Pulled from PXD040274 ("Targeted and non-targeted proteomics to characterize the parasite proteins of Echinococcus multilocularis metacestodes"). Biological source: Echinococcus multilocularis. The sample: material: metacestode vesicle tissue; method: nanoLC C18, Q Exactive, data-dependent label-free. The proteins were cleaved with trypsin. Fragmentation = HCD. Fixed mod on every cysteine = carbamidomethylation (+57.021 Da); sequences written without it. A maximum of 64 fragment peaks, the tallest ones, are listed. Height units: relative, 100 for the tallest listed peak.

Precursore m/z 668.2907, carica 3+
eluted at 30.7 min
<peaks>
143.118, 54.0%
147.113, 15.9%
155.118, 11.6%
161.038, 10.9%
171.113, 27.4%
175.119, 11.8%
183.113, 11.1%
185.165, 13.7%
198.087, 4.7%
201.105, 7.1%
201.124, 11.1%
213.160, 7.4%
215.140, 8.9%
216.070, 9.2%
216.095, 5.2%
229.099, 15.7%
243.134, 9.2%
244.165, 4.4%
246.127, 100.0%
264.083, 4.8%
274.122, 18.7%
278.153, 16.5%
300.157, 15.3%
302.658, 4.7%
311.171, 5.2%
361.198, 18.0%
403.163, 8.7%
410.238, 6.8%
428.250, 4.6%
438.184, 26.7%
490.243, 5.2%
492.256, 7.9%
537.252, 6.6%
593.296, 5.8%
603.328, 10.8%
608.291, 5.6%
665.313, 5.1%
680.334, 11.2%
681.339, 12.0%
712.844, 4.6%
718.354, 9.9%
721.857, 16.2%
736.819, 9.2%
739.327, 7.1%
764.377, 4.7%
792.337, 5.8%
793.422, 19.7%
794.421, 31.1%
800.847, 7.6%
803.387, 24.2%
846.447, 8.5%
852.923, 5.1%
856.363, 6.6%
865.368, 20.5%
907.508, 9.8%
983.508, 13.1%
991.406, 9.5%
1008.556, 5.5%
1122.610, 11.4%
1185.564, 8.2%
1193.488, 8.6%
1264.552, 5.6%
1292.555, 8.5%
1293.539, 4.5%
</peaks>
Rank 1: CLEQAERFDDMAVCMK [near certain]
Modified residues: only the fixed ones | Formula: C81H131N23O28S4 | Calculated mass: 2001.8417 Da | Precursor error: +4.3 ppm | Intensity explained: 32% | Cleavages seen: 9 of 15 | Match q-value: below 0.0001 | Species: Echinococcus multilocularis | Precursor neutral mass: 2001.850 Da
Fragment assignments: y1 (147.113), a2 (246.127), b2 (274.122), y2 (278.153), b3 (403.163), y3 (438.184), y4 (537.252), y5 (608.291), y12++ (736.819), y6 (739.327), y13-NH3++ (792.337), y13++ (800.847), y14-H2O++ (856.363), y14++ (865.368)